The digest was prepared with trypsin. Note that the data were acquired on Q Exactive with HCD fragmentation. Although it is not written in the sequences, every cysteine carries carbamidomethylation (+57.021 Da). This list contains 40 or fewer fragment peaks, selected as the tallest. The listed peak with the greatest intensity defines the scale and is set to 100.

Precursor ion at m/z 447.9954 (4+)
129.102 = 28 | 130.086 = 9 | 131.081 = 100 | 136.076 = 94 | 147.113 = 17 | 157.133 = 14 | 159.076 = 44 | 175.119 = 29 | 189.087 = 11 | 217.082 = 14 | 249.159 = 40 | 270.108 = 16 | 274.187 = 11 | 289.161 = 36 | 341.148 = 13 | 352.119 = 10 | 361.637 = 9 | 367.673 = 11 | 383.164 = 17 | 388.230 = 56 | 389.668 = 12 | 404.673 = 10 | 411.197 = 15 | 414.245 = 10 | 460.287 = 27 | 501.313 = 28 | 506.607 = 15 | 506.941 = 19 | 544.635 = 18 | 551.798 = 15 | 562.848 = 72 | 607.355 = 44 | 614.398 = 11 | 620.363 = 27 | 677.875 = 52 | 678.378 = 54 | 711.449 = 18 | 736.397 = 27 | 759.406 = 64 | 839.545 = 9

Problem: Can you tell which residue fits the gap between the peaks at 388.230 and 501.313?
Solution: The two peaks differ by 113.083; this matches leucine or isoleucine (L/I), residue mass 113.084.

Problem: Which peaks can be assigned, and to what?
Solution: a2 = 131.081, Y immonium = 136.076, b2 = 159.076, y1 = 175.119, y3 = 289.161, y4 = 388.230, int. ERK = 414.245, y5 = 501.313, y13(3+) = 506.607, y13(3+)+i = 506.941, y10(2+) = 562.848, y6 = 614.398, y11(2+) = 620.363, y12(2+) = 677.875, y12(2+)+i = 678.378, y7 = 711.449, y13(2+) = 759.406, y8 = 839.545

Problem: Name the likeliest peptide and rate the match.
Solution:
  SALYDDERKPLIVGGR, 99%

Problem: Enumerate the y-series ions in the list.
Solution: y1, y3, y4, y5, y6, y7, y8, y10, y11, y12 and y13.